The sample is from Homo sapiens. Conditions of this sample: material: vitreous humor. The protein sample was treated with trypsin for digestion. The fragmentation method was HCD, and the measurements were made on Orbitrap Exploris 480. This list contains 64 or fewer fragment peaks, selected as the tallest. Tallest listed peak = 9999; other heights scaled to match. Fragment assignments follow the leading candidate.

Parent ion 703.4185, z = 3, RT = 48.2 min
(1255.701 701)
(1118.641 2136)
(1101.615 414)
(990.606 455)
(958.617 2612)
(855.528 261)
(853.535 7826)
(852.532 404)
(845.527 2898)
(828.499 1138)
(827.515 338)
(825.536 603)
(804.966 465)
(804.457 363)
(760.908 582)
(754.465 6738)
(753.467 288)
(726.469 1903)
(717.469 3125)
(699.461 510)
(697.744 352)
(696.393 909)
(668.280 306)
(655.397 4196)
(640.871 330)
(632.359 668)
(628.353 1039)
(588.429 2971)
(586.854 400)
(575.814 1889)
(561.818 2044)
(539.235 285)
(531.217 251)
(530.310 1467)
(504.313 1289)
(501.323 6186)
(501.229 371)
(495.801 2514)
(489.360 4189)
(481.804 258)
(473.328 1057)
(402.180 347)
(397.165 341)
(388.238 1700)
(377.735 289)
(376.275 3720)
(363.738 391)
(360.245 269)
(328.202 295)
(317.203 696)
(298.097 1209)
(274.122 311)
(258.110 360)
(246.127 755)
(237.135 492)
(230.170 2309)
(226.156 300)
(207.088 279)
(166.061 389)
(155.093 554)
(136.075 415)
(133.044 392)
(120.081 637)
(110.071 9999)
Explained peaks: imm H 110.07 | imm C(cam) 133.04 | cleaved tag 230.17 | internal-VH 237.14 | internal-C(cam)L-CO 246.13 | internal-QE 258.11 | internal-C(cam)L 274.12 | internal-HC(cam) 298.10 | b(1) 317.20 | a(2) 360.25 | y(1) 376.28 | b(2) 388.24 | internal-VHC(cam) 397.17 | internal-C(cam)LQ 402.18 | a(3) 473.33 | y(2) 489.36 | b(8)²⁺ 495.80 | b(3) 501.32 | internal-HC(cam)LQ 539.24 | b(9)²⁺ 575.81 | y(3) 588.43 | y(8)²⁺ 628.35 | b(10)²⁺ 632.36 | b(5) 655.40 | b(11)²⁺ 696.39 | precursor-NH3³⁺ 697.74 | y(4)-H2O 699.46 | y(4) 717.47 | a(6) 726.47 | b(6) 754.47 | b(12)²⁺ 760.91 | y(12)²⁺ 804.46 | y(12)²⁺+i 804.97 | a(7) 825.54 | y(5)-H2O 827.52 | y(5)-NH3 828.50 | y(5) 845.53 | b(7) 853.54 | y(6) 958.62 | y(7)-NH3 1101.62 | y(7) 1118.64 | y(8) 1255.70
Candidate: (tmt)-SALPGVVHC(cam)LQEVLK(tmt)
Estimated confidence: 90%
Also possible: none
Modified residues: a TMT 6/10/11-plex tag on the N-terminus, carbamidomethylation on C9 and a TMT 6/10/11-plex tag on K15
Formula: C89[13C]8H164N22[15N]2O25S
Theoretical neutral mass: 2107.2229 Da
Precursor mass error: +5.1 ppm
From protein: Retinol-binding protein 3 (RBP3, P10745)
Observed mass: 2107.234 Da
Residues whose order the peaks leave open: P4-G5